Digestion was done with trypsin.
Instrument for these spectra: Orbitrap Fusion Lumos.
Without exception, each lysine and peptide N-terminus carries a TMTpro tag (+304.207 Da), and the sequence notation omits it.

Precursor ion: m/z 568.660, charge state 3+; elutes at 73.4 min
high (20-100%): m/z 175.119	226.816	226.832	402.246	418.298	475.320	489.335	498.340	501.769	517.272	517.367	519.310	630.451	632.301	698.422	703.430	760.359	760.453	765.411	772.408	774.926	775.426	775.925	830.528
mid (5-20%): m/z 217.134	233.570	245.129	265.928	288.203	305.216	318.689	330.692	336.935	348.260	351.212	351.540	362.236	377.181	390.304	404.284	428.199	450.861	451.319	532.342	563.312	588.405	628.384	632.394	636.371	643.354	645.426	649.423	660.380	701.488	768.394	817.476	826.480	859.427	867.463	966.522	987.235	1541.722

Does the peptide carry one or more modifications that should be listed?
Yes; oxidation on M3.

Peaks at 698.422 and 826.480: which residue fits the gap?
With a residue mass of 128.059, glutamine (Q) matches the gap of 128.058.

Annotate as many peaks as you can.
175.119 [y1 +R], 288.203 [y2 +I], 498.340 [y4 +PI], 698.422 [y6 +AE], 826.480 [y7 +Q], 418.298 [b1 +L], 489.335 [b2 +A], 636.371 [b3 +M[Oxidation]], 765.411 [b4 +E], 390.304 [a1], 305.216 [tag ion]

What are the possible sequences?
LAM[Oxidation]ELQAEPIIR (secure)

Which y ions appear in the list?
y1, y2, y4, y6 and y7.

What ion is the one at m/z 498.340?
The ion y4 accounts for m/z 498.340: the last 4 residues (PIIR), charge 1+.